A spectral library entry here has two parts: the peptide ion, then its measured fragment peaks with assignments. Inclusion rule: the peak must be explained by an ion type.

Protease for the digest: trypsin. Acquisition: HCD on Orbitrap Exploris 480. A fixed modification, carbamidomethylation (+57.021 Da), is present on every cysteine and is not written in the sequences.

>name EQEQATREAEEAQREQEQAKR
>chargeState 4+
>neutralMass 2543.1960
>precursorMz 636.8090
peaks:
• 101.071=6 "Q immonium"
• 102.055=32 "a1"
• 175.119=13 "y1"
• 240.097=48 "b2-H2O"
• 258.108=16 "b2"
• 369.140=15 "b3-H2O"
• 386.167=6 "internal QEQ"
• 458.235=7 "y11^3"
• 497.196=7 "b4-H2O"
• 586.811=6 "y9^2"
• 619.970=12 "y15^3"
• 622.329=19 "y10^2"
• 632.547=74 "p-NH3^4"
• 653.659=39 "y16^3"
• 677.339=73 "y17^3"
• 686.849=25 "y11^2"
• 720.024=59 "y18^3"
• 751.365=48 "y12^2"
• 763.038=100 "y19^3"
• 786.890=10 "y13^2"
• 805.724=8 "y20^3"
• 851.413=8 "y14^2"
• 954.429=6 "b8-H2O"
//
Estimated confidence: high, 99%

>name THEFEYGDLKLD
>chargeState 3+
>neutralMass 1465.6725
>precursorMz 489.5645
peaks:
• 102.055=18 "E immonium"
• 120.080=13 "F immonium"
• 134.044=5 "y1"
• 136.075=100 "Y immonium"
• 239.113=15 "b2"
• 368.155=20 "b3"
• 375.223=12 "y3"
• 470.300=4 "y4-H2O"
• 515.223=17 "b4"
• 616.272=6 "a5"
• 644.266=35 "b5"
• 660.357=19 "y6"
• 823.417=5 "y7"
//
Estimated confidence: high, 99%